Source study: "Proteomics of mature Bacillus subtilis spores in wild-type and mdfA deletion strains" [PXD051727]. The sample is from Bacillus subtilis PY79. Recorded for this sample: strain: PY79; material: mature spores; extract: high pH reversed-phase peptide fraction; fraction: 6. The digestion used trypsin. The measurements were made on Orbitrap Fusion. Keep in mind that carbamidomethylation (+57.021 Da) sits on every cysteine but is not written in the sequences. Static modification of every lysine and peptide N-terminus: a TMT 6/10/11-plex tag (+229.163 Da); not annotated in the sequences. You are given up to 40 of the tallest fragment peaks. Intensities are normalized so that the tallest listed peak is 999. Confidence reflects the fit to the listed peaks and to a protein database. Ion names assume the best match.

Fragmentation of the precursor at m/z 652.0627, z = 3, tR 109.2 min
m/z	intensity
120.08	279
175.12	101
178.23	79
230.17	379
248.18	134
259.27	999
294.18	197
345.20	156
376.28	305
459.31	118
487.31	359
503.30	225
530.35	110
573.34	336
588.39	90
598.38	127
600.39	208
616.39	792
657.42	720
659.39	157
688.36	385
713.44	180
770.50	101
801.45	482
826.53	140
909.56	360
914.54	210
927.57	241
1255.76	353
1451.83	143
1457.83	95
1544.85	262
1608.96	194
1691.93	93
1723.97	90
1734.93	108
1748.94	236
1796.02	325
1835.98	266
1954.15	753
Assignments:
175.12: y1 +R
573.34: y5
688.36: y6 +D
801.45: y7 +I
914.54: y8 +I
503.30: b3 +SVS
616.39: b4 +L
713.44: b5 +P
826.53: b6 +I
927.57: b7 +T
598.38: b4-H2O
909.56: b7-H2O
588.39: a4
230.17: cleaved tag
Candidate: SVSLPITLIIDGEIVR
Estimated confidence: 50%
Alternatives: SVSLPITLIIDGELVR (confidence 50%)
Observed mass: 1953.166 Da